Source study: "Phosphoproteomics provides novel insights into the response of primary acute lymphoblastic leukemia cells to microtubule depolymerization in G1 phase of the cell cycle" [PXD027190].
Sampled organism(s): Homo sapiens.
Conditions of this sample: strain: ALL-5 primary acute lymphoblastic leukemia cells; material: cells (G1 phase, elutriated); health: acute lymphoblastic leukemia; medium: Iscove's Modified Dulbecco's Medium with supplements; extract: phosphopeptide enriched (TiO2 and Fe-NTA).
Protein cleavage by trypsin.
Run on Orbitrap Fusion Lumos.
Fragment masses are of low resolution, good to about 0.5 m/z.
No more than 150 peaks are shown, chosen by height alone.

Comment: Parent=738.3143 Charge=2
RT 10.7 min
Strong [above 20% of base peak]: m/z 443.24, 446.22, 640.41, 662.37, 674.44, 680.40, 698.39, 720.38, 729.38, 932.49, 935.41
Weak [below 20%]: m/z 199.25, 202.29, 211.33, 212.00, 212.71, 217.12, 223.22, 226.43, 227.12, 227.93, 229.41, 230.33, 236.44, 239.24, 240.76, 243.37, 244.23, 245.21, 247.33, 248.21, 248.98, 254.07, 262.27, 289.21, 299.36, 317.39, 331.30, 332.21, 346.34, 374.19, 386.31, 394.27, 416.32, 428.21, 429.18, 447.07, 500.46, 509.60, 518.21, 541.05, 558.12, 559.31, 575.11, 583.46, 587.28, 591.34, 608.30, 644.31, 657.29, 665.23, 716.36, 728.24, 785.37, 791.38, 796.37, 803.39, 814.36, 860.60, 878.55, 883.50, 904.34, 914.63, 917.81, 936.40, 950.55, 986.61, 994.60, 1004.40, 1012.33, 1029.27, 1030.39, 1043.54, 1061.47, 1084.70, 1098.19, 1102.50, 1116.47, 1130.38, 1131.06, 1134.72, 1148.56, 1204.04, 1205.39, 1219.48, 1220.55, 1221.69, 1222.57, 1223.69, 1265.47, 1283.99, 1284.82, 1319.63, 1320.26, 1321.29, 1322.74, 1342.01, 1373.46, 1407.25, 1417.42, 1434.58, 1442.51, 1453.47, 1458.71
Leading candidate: [+229.1629]-SGS[+79.9663]GSESEPSSR
How sure: 98%
Modifications: a TMT 6/10/11-plex tag on the N-terminus and phosphorylation on S3; Molecular formula: C51[13C]4H92N16[15N]O28P; Monoisotopic mass: 1474.6140 Da; Precursor error: +0.0 ppm; Matched intensity: 56%; Bonds covered: 6 of 11; Protein's organism: Homo sapiens; Precursor neutral mass: 1474.614 Da; Order not shown by the fragments: G4-S5, S7-E8, P9-R12
Interpreted peaks: 317.39 [b1], 374.19 [b2], 428.21 [y4-H2O], 429.18 [y4-NH3], 443.24 [b3-H3PO4], 446.22 [y4], 447.07 [y4 isotope], 500.46 [b4-H3PO4], 587.28 [b5-H3PO4], 644.31 [y6-H2O], 657.29 [a5], 662.37 [y6], 716.36 [b6-H3PO4], 729.38 [prec-H2O++], 791.38 [y7], 796.37 [b6-H2O], 803.39 [b7-H3PO4], 814.36 [b6], 932.49 [b8-H3PO4], 935.41 [y9], 936.40 [y9 isotope], 1004.40 [y10-H3PO4], 1012.33 [b8-H2O], 1030.39 [b8], 1061.47 [y11-H3PO4], 1116.47 [b10-H3PO4]